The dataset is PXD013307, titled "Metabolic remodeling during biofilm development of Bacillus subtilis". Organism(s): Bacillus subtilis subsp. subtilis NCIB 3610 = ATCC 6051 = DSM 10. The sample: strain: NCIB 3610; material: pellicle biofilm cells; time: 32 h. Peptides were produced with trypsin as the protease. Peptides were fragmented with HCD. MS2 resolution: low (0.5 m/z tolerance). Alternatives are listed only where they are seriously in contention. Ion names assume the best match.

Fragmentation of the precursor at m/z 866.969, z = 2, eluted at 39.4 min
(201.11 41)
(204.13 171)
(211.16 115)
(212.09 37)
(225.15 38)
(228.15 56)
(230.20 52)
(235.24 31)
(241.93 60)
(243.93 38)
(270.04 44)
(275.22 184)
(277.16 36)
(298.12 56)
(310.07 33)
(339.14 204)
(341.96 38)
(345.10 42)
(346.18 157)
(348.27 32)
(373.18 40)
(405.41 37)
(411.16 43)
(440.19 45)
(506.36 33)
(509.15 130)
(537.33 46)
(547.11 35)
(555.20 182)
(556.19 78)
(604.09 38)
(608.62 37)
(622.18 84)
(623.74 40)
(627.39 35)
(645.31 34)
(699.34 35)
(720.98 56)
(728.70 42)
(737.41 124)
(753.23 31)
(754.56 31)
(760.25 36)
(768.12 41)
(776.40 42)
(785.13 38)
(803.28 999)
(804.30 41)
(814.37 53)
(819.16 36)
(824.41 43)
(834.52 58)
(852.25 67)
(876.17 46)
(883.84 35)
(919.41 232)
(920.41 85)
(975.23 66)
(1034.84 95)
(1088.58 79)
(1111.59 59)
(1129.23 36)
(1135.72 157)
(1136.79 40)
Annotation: 204.13 = y2 +GK, 275.22 = y3 +A, 346.18 = y4 +A, 509.15 = y5 +Y, 622.18 = y6 +L, 919.41 = y9 +PTV, 1135.72 = y11 +TD, 737.41 = y14 2+ +PLQ, 803.28 = y15 2+ +M, 699.34 = b6, 814.37 = b7 +D, 1111.59 = b10 +PTV, 339.14 = b3-H2O, 920.41 = y9 isotope, 1136.79 = y11 isotope
Match: KMPLQTDPTVLYAAGK (99%)
Theoretical neutral mass: 1731.9229 Da
Intensity explained: 53%
Backbone bonds with an ion: 10 of 15
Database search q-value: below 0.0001
Source protein: Endolytic murein transglycosylase (mltG, O34758)
Position in protein: 263-278
Stretches of unproven order: P3-Q5, P8-V10, G15-K16